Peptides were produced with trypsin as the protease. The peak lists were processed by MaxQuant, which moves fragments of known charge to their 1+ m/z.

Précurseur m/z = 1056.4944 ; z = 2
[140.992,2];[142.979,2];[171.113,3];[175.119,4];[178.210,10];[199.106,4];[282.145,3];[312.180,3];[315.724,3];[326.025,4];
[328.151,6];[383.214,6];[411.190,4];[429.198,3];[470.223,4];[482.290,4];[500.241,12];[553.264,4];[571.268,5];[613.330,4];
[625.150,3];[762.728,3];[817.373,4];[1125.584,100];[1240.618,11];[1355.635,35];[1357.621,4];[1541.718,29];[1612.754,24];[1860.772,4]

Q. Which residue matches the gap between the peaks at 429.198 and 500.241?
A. The gap equals 71.043 and corresponds to alanine (A), which has a residue mass of 71.037.

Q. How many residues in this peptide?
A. Its length is 19 residues.

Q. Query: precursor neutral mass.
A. Mass (neutral) 2110.974 Da, computed as (m/z − 1.00728) × 2.

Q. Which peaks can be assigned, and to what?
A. 171.113 a2 | 175.119 y1 | 199.106 b2 | 282.145 b3-H2O | 312.180 y2 | 328.151 internal PTE | 383.214 y3 | 411.190 b4-H2O | 429.198 b4 | 470.223 internal PTEAA | 482.290 y4 | 500.241 b5 | 553.264 b6-H2O | 571.268 b6 | 613.330 y5 | 1125.584 y10 | 1240.618 y11 | 1355.635 y12 | 1541.718 y13 | 1612.754 y14

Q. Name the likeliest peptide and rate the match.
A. TPTEAAWDDPTSNIMVAHR (0.99)

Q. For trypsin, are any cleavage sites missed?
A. Count: 0.

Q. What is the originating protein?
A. Cystathionine beta-synthase (LOC113504890, A0A7E5WSQ6, Trichoplusia ni), residues 152 to 170.

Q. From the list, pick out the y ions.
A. y1, y2, y3, y4, y5, y10, y11, y12, y13 and y14.

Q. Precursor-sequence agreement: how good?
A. The error is 0.0 ppm, given a calculated m/z of 1056.4944.